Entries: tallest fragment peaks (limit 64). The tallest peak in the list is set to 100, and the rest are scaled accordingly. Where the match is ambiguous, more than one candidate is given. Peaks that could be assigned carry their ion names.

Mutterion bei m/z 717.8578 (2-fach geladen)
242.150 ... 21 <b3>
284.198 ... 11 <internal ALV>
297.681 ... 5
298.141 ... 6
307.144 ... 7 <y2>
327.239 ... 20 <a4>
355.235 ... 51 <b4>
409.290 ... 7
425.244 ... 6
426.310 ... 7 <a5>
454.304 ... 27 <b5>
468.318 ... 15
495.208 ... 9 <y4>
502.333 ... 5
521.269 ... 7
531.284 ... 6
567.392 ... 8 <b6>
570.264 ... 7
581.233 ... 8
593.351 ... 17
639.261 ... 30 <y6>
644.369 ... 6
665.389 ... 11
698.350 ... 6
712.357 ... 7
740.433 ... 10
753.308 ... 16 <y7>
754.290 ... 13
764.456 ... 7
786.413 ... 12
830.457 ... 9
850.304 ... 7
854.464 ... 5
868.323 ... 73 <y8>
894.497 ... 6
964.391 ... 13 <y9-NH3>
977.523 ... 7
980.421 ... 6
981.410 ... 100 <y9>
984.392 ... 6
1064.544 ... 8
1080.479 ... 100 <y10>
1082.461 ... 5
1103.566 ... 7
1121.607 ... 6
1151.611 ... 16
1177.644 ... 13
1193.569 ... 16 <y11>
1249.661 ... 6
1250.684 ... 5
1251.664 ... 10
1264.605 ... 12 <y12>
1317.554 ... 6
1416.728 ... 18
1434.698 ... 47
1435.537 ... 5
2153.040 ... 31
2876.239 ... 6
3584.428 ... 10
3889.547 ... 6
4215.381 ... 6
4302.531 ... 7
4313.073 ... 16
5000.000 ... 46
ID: VAALVIDNGSGMC[+57.0215]K (prob. 50%); VAAIVIDNGSGMC[+57.0215]K (prob. 50%)

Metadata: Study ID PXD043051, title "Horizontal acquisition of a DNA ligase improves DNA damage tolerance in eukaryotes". Source organism: Adineta vaga. Enzyme: trypsin. Mass spectrometer: timsTOF Pro.